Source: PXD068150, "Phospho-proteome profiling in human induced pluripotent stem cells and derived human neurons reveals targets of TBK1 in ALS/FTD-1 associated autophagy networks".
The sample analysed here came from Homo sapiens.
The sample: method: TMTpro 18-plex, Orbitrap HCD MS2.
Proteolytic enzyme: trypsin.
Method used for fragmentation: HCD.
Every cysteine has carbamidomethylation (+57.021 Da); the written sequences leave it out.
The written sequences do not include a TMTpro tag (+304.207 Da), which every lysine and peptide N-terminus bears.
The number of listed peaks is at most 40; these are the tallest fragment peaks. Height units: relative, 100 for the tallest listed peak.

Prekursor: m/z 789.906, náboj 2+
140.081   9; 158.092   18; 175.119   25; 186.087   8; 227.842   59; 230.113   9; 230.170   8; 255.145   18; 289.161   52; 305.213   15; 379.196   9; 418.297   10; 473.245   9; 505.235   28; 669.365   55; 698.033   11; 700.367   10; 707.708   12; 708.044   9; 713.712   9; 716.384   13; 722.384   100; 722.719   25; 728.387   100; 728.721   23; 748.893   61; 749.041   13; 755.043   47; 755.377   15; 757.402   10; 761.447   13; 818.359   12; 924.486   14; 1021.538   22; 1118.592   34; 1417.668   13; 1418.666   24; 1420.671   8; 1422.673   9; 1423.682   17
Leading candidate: LQSQPTDTDGGR
Probability correct: 90%
Modified residues: only the fixed ones; Matched intensity: 18%; Backbone bonds with an ion: 5 of 11; Protein match: WD repeat-containing protein 44 (WDR44, Q5JSH3); Protein positions: 409-420; Measured neutral mass: 1577.797 Da
Fragment assignments:
140.081   9 "unassigned"; 158.092   18 "y1-NH3+"; 175.119   25 "y1+"; 186.087   8 "unassigned"; 227.842   59 "unassigned"; 230.113   9 "unassigned"; 230.170   8 "unassigned"; 255.145   18 "unassigned"; 289.161   52 "y3+"; 305.213   15 "whole tag"; 379.196   9 "unassigned"; 418.297   10 "b1+"; 473.245   9 "unassigned"; 505.235   28 "y5+"; 669.365   55 "unassigned"; 698.033   11 "unassigned"; 700.367   10 "unassigned"; 707.708   12 "unassigned"; 708.044   9 "unassigned"; 713.712   9 "unassigned"; 716.384   13 "unassigned"; 722.384   100 "unassigned"; 722.719   25 "unassigned"; 728.387   100 "unassigned"; 728.721   23 "unassigned"; 748.893   61 "unassigned"; 749.041   13 "unassigned"; 755.043   47 "unassigned"; 755.377   15 "unassigned"; 757.402   10 "unassigned"; 761.447   13 "b4+"; 818.359   12 "y8+"; 924.486   14 "unassigned"; 1021.538   22 "unassigned"; 1118.592   34 "unassigned"; 1417.668   13 "unassigned"; 1418.666   24 "unassigned"; 1420.671   8 "unassigned"; 1422.673   9 "unassigned"; 1423.682   17 "unassigned"